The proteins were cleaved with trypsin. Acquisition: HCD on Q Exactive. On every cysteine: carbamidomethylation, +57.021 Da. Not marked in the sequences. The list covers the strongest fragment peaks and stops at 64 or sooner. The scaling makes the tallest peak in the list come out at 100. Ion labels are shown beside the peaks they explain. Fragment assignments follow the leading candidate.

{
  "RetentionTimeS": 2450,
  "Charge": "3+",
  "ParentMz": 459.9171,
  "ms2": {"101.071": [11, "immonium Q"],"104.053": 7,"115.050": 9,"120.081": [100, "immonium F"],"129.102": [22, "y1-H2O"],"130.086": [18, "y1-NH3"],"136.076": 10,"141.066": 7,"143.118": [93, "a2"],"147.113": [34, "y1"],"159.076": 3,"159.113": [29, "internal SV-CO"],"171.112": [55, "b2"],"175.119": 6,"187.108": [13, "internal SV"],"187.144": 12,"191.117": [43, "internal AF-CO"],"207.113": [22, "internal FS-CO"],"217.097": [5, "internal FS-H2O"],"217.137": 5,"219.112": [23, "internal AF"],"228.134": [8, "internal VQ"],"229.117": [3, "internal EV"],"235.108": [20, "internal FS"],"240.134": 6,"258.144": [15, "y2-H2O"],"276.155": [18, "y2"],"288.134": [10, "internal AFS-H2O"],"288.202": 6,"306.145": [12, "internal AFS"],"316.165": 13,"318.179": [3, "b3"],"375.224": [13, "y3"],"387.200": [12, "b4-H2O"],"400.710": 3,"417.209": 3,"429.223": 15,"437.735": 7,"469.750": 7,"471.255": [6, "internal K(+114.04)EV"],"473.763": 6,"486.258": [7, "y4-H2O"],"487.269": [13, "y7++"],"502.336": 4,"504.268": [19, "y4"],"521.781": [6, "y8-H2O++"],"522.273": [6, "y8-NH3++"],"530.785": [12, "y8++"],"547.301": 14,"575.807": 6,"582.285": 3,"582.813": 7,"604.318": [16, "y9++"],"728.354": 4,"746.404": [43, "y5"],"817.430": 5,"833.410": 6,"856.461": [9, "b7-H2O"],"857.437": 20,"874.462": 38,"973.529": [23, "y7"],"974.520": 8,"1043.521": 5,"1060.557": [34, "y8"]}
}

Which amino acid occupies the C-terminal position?
Lysine, K.

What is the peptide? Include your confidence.
VAFSVQK(+114.04)EVEK [99%]

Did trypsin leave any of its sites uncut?
None were missed.

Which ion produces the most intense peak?
It is immonium F at m/z 120.081: the immonium ion of phenylalanine.

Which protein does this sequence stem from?
Bcl-2-related protein A1 (Bcl2a1, Q07440), residues 40 to 50 (not unique: other genes encoding it, 5).